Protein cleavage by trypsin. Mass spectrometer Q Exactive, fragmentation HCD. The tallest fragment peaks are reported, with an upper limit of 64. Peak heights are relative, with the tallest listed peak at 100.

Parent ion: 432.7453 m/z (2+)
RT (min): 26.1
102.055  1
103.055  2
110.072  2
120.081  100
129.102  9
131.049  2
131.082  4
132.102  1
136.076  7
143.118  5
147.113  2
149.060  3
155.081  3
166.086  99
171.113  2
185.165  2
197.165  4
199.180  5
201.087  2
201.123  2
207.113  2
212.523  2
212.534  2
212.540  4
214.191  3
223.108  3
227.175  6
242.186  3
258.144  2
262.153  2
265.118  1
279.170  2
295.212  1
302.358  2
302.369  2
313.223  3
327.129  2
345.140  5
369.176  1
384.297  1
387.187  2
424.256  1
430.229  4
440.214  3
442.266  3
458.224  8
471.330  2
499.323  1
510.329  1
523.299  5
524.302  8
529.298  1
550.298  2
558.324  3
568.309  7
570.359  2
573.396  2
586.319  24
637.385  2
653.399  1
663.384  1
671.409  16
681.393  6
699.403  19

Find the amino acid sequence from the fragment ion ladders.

The precursor is at m/z 432.7453, its charge is 2+, and its neutral mass is 863.476 Da.

Series: b; read from: N-terminus; start: a proton (1.007):
b2 242.186: +241.179 = a gap consistent with K + L/I
b3 313.223: +71.037 = A
b4 442.266: +129.043 = E
b5 529.298: +87.032 = S
b6 586.319: +57.021 = G
b7 699.403: +113.084 = L/I
The gap from the last b ion to the whole peptide (MH+, less water) is 147.07, which corresponds to F

That gives <gap 241.179>AESGLF; these steps do not settle the rest. Read L as L or I.

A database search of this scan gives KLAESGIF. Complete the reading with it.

KL accounts for the 241.179 gap (calc. 241.179).
The whole peptide comes to 863.475 Da, against 863.476 measured.

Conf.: 99%
Annotation: 102.055 immonium E; 120.081 immonium F; 143.118 int. GI-28; 166.086 y1; 171.113 int. GI; 201.087 int. AE; 214.191 a2; 242.186 b2; 258.144 int. SGI; 279.170 y2; 295.212 b3-18; 313.223 b3; 345.140 int. AESG; 387.187 int. ESGI; 424.256 b4-18; 442.266 b4; 529.298 b5; 558.324 a6; 568.309 b6-18; 586.319 b6; 671.409 a7; 681.393 b7-18; 699.403 b7